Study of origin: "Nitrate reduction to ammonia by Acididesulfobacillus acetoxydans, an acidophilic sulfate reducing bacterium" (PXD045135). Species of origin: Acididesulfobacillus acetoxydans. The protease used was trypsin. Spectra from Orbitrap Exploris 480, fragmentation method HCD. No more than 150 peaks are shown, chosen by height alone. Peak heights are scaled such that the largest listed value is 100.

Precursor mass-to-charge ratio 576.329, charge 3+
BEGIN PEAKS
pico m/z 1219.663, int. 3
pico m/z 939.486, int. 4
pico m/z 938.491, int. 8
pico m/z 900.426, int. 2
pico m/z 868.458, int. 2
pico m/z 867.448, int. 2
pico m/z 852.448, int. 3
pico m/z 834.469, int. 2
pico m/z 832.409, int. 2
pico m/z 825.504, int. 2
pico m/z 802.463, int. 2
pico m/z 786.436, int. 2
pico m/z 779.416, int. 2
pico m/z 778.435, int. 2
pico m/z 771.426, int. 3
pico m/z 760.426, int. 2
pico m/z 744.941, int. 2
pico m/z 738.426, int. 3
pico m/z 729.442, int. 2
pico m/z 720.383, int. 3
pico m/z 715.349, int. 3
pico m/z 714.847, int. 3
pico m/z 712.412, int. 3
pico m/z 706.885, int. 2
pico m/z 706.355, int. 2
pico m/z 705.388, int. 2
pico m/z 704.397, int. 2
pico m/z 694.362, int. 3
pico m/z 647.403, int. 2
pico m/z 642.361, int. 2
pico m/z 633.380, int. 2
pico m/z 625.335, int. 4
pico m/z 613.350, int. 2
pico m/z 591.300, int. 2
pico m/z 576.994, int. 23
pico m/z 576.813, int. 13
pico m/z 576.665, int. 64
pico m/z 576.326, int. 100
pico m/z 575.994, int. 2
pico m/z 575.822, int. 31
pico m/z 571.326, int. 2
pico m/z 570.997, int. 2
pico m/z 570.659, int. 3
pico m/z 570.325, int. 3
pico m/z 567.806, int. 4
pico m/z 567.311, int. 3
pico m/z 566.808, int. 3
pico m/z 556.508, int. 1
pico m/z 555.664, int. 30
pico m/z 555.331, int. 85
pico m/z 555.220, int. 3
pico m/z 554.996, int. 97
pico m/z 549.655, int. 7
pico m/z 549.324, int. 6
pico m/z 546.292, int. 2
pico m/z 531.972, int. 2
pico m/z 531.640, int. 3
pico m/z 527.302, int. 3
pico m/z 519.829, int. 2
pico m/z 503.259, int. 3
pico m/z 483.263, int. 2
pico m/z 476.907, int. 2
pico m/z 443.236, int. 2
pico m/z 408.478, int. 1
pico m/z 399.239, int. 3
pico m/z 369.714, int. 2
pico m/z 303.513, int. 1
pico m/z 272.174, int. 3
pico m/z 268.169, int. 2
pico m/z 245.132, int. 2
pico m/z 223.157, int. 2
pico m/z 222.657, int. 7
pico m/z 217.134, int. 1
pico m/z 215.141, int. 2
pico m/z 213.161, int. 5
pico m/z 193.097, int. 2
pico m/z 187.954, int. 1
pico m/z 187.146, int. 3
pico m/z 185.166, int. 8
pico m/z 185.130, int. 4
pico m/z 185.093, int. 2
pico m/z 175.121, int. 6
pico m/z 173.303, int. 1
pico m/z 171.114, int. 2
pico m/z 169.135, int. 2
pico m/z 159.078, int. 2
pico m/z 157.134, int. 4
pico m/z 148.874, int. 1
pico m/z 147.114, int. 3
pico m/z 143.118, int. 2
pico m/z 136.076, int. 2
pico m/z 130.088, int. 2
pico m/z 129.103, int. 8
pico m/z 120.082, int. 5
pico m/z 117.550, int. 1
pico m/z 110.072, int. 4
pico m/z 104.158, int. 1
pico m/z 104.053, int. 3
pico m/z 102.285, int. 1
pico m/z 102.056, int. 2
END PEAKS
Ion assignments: y1 +R = 175.121, y3^2 +RL = 222.657, y6 +VAD = 729.442, b3 +RLE = 399.239, b5 +PE = 625.335, b6 +L = 738.426, b6^2 = 369.714, b7^2 +M[Oxidation] = 443.236, y5-NH3 = 613.350, y6-NH3 = 712.412, y7-NH3 = 825.504, b7-H2O = 867.448, prec-CH4SO^3 = 554.996, prec-H2O^3 = 570.325, prec-NH3^3 = 570.659, prec^3 = 576.326, immonium E = 102.056, immonium M = 104.053, y3^2 isotope = 223.157, prec-CH4SO^3 isotope = 555.331, prec-CH4SO^3 2nd isotope = 555.664, prec-NH3^3 isotope = 570.997, prec-NH3^3 2nd isotope = 571.326, prec^3 isotope = 576.665, b7-H2O isotope = 868.458
Potential peptides:
1. RLEPELM[Oxidation]LVADRLR	almost certain, 99%
Modified residues: oxidation on M7 | Chemical formula: C74H131N23O22S | Calculated mass: 1725.9560 Da | Intensity explained: 62% | Cleavages seen: 7 of 13 | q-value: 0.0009 | From protein: Methionine biosynthesis MetW (DEACI_0197, A0A8S0WVG6) | Protein positions: 246-259 | Species: Acididesulfobacillus acetoxydans | Residues the ladder does not order: R1-E3, P4-E5, V9-D11, R12-L13